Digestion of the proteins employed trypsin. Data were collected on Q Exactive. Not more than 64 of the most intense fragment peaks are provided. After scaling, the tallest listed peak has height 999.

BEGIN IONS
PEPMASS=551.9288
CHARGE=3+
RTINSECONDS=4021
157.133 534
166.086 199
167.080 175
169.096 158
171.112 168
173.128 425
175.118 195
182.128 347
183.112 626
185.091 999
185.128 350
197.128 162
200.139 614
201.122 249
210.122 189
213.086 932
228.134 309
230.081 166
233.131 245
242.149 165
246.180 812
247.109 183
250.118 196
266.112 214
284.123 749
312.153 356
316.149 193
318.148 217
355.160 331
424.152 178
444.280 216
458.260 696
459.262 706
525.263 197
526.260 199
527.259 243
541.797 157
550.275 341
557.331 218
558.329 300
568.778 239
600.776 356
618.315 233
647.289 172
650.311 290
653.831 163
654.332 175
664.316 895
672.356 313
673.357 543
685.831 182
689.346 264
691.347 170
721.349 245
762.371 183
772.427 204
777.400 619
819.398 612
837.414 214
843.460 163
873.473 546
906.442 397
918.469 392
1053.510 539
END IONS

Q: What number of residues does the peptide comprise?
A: Its length is 14 residues.

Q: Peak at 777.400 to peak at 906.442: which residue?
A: With a residue mass of 129.043, glutamate (E) matches the gap of 129.042.

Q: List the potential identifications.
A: DPAAVM[Oxidation]FEINSC[Carbamidomethyl]RK
Conf.: confident
Next best: -

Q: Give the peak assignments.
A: 185.091: a2; 213.086: b2; 242.149: internal AAV; 266.112: b3-H2O; 284.123: b3; 318.148: internal AVM[Oxidation]; 355.160: b4; 424.152: internal M[Oxidation]FE; 527.259: y8 2+; 550.275: y4; 568.778: y9-CH4SO 2+; 600.776: y9 2+; 618.315: y10-CH4SO 2+; 647.289: y5-NH3; 650.311: y10 2+; 653.831: y11-CH4SO 2+; 654.332: y11-CH4SO 2+ iso1; 664.316: y5; 685.831: y11 2+; 689.346: y12-CH4SO 2+; 721.349: y12 2+; 777.400: y6; 906.442: y7; 1053.510: y8

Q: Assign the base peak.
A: m/z 185.091 is labelled a2, which refers to the first 2 residues (DP), charge 1+, minus CO.

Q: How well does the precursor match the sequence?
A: m/z (calc) = 551.9290; error = -0.3 ppm.